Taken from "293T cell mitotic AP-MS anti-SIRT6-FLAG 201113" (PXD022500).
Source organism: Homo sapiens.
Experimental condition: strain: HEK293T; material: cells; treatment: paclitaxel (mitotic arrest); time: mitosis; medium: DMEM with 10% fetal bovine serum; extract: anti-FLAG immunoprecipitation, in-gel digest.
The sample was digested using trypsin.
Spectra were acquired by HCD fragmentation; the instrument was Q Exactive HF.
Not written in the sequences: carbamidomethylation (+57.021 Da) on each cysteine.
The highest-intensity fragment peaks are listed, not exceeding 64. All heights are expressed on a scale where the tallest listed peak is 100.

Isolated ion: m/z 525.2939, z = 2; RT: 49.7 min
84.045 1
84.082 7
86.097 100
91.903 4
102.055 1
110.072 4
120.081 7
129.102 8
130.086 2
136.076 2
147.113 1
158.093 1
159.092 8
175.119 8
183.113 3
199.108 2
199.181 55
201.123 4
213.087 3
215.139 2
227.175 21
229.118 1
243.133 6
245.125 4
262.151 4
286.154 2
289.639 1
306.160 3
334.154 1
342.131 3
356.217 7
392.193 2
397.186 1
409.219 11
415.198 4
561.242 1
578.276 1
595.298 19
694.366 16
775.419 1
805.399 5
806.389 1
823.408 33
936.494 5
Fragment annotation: 84.045 (imm. E-H2O); 86.097 (imm. L/I); 102.055 (imm. E); 120.081 (imm. F); 158.093 (y(1)-NH3); 159.092 (imm. W); 175.119 (y(1)); 199.181 (a(2)); 201.123 (internal EV-CO); 215.139 (internal LE-CO); 227.175 (b(2)); 229.118 (internal EV); 243.133 (internal LE); 245.125 (y(2)-NH3); 262.151 (y(2)); 286.154 (internal VW); 289.639 (y(4)-NH3²⁺); 306.160 (internal WF-CO); 334.154 (internal WF); 356.217 (b(3)); 392.193 (y(3)-NH3); 397.186 (internal EVW-H2O); 409.219 (y(3)); 415.198 (internal EVW); 578.276 (y(4)-NH3); 595.298 (y(4)); 694.366 (y(5)); 805.399 (y(6)-H2O); 806.389 (y(6)-NH3); 823.408 (y(6)); 936.494 (y(7))
Proposed sequence: LLEVWFSR, secure
Mods: none
Monoisotopic mass: 1048.5706 Da
Precursor error: +2.6 ppm
Explained intensity: 89%
Backbone bonds with an ion: 7 of 7
Neutral mass: 1048.573 Da
Order not shown by the fragments: none